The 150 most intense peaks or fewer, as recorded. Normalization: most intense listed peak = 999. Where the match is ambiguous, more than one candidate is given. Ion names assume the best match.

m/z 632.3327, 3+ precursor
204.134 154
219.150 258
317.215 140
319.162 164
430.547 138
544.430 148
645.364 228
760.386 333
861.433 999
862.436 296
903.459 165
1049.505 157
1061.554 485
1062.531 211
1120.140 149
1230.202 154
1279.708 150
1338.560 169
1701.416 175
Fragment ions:
| m/z | ion |
|---|---|
| 861.433 | y8 |
| 1061.554 | y10 |
| 760.386 | y7 |
| 862.436 | y8 13C |
| 219.150 | a2 |
| 645.364 | y6 |
| 903.459 | b8-H2O |
| 319.162 | y3 |
| 204.134 | y2 |
Leading candidate: VFMETLLSLTDNLVDGK
Probability: 90%
Close rivals: none in contention
Precursor error: +0.3 ppm | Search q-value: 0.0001 | Taxon: Ferrimicrobium acidiphilum | Neutral mass: 1893.976 Da

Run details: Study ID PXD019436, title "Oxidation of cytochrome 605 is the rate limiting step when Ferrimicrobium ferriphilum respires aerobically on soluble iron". This one is from Ferrimicrobium acidiphilum DSM 19497. Sample details: strain: DSM 19497; material: cells. Enzyme used for proteolysis: trypsin. The spectra come from Orbitrap Fusion, and fragmentation was by HCD.